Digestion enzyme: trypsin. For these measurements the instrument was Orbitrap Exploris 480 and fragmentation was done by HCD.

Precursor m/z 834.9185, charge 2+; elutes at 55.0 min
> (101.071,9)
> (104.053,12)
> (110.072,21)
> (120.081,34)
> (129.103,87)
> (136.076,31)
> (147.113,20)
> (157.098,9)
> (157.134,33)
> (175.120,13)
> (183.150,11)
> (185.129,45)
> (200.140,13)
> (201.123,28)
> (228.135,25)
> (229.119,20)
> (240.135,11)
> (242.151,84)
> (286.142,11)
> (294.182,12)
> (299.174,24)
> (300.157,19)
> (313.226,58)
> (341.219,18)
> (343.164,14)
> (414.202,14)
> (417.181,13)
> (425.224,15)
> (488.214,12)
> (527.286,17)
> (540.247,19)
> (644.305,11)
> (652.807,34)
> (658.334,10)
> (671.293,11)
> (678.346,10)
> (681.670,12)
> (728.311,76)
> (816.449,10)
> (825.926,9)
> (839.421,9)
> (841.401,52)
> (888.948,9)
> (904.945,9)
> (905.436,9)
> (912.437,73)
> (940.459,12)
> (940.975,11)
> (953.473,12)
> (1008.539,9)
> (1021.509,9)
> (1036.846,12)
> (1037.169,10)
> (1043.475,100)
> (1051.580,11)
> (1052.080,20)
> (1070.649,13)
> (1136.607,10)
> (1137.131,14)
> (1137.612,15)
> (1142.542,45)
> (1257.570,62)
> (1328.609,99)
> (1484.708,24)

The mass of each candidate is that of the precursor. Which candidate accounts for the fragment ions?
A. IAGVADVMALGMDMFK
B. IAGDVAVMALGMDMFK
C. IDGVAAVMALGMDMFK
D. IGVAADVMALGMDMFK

Answer A: IAGVADVMALGMDMFK. b and y ion matches: 17 for A, 14 for B, 13 for C and 14 for D.

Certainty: 0.99
Fragment annotation:
1043.475,y9
1328.609,y12
129.103,y1-H2O
242.151,b3
728.311,y6
912.437,y8
1257.570,y11
313.226,a4
841.401,y7
1142.542,y10
185.129,b2
120.081,imm(F)
157.134,a2
228.135,int AGV
1484.708,y14
299.174,int AGVA
147.113,y1
540.247,y4
341.219,b4
527.286,b6
425.224,y3
343.164,int GVAD
417.181,int ADVM
294.182,y2
104.053,imm(M)
671.293,y5
286.142,int VAD
157.098,int GV